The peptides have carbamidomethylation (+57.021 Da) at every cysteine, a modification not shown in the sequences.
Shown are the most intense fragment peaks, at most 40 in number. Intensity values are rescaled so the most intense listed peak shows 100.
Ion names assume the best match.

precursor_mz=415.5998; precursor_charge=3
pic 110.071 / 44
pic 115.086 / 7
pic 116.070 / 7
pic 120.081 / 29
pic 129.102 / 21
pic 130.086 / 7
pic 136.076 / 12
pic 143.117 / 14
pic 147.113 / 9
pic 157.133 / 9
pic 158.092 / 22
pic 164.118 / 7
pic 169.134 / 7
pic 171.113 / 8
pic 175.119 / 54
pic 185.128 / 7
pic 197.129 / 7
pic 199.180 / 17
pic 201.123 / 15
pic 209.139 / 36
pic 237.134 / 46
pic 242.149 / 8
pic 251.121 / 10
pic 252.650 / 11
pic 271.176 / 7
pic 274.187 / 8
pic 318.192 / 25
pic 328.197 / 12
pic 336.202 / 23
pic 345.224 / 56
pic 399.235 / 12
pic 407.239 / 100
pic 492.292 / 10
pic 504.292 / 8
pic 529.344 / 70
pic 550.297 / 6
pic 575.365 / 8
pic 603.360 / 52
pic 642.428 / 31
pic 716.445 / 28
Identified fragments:
mz,ion
110.071,immonium H
143.117,internal VA-CO
157.133,internal IA-CO
158.092,y(1)-NH3
169.134,internal PV-CO
171.113,internal VA
175.119,y(1)
185.128,internal IA
197.129,internal PV
209.139,a(2)
237.134,b(2)
242.149,internal IAG
252.650,b(5)++
271.176,y(2)-NH3
318.192,b(3)-H2O
328.197,y(3)-NH3
336.202,b(3)
345.224,y(3)
399.235,y(4)-NH3
407.239,b(4)
504.292,b(5)
529.344,y(5)
575.365,a(6)
603.360,b(6)
642.428,y(6)
716.445,b(7)
Best candidate: HVVAPVLIAGIR
Estimated probability: 0.99
Modified residues: none
Elemental formula: C58H101N17O13
Mass error: +0.9 ppm
Backbone bonds with an ion: 8 of 11
Residues the ladder does not order: H1-V2, I8-A9, G10-I11

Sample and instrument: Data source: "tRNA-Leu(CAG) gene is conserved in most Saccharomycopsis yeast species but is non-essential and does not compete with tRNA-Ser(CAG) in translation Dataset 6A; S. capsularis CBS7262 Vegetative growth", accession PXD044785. Species of origin: Saccharomycopsis capsularis. Cleaved with trypsin. Spectra were acquired by HCD fragmentation; the instrument was Q Exactive.